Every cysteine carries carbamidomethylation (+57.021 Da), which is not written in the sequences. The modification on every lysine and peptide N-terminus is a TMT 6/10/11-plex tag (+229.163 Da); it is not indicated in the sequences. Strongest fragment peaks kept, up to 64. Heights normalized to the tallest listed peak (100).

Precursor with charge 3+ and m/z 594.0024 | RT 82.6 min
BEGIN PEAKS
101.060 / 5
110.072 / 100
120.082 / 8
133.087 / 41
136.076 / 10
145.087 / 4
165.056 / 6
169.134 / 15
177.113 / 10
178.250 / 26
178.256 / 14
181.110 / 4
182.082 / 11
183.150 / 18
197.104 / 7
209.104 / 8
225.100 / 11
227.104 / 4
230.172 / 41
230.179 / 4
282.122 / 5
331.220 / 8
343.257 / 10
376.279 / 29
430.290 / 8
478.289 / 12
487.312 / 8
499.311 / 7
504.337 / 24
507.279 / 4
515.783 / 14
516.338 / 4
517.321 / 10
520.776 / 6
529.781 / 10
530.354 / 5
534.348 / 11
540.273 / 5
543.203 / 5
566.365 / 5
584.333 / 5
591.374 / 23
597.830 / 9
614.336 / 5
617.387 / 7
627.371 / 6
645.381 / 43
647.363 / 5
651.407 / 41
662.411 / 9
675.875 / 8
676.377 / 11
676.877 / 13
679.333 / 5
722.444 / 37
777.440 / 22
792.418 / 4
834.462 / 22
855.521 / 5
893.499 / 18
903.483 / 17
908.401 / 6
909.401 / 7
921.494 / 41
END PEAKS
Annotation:
- 376.279: y1
- 504.337: y2
- 651.407: y3
- 722.444: y4
- 331.220: b1
- 478.289: b2
- 591.374: b3
- 662.411: b4
- 777.440: b5
- 834.462: b6
- 921.494: b7
- 529.781: b8(2+)
- 487.312: y2-NH3
- 903.483: b7-H2O
- 520.776: b8-H2O(2+)
- 893.499: a7
- 181.110: int(HA-CO)
- 197.104: int(SH-CO)
- 209.104: int(HA)
- 225.100: int(SH)
- 282.122: int(GSH)
- 110.072: H immonium
- 120.082: F immonium
- 230.172: tag ion
Sequences that fit:
1. TFLADGSHAFQK	confident, 99%
Chemical formula: C76[13C]8H128N18[15N]2O22 | Error: +7.4 ppm | Intensity explained: 57% | Source protein: Nitroreductase (Dhaf_2131, B8FS29) | Protein's organism: Desulfitobacterium hafniense | Measured neutral mass: 1778.985 Da | Order not shown by the fragments: none

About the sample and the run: Material from Desulfitobacterium hafniense DCB-2 was analysed. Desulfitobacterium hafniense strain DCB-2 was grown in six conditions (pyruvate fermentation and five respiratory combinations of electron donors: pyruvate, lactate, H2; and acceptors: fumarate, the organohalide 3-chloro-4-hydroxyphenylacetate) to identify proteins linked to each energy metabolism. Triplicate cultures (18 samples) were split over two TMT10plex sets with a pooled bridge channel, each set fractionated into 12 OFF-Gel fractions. Experimental condition: strain: DCB-2; material: cells; extract: OFF-Gel peptide fraction; fraction: 09. Peptides were generated by digestion with trypsin. Fragmentation: HCD; instrument: Orbitrap Fusion Lumos.